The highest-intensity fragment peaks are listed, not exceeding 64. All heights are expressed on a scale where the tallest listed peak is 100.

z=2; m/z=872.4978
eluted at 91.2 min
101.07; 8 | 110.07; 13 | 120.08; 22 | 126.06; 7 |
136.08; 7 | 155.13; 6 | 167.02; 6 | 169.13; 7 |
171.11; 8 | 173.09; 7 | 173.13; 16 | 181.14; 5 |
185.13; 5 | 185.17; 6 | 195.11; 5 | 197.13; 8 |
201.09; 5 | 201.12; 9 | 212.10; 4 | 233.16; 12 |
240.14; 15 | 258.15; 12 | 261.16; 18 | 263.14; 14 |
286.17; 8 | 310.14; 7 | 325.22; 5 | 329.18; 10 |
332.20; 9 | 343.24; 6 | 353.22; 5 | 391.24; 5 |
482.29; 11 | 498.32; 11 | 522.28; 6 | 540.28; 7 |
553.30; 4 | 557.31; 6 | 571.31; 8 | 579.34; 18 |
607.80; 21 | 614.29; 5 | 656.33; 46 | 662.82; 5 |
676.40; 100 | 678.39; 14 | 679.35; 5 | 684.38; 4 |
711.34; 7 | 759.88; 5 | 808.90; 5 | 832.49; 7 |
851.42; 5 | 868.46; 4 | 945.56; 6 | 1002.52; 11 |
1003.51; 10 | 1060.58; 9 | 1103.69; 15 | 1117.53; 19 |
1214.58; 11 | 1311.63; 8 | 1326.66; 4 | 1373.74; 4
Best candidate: LGSIAEIDLGVPPPVMK[+8.0142] (confidence 0.99)
Chemical formula: C73[13C]6H134N16[15N]2O23S | Monoisotopic mass: 1742.9732 Da | Share of listed intensity explained: 36% | Bond coverage: 12 of 16 | Protein: Serrate RNA effector molecule homolog (SRRT, Q9BXP5) | Residues: 134-150 | Taxon: Homo sapiens | Order not fixed by the main ion series: L1-G2, A5-E6, G10-V11, P14-V15
Labelled peaks:
ion	m/z
y6	676.40
y5	579.34
b3-H2O	240.14
b3	258.15
y4	482.29
int GSIA	329.18
y10	1060.58
y2	286.17
b2	171.11
b6	571.31
y8	832.49
y9	945.56
y1	155.13
int PPPVM	522.28
int VPPP	391.24
b4-H2O	353.22
b6-H2O	553.30
y13	1373.74

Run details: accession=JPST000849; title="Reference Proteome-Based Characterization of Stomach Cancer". The sample was taken from Homo sapiens. Recorded for this sample: strain: SNU-16; material: cells; health: stomach cancer; fraction: fraction 6. enzyme=trypsin. Fragment spectra were generated by HCD and measured on Q Exactive.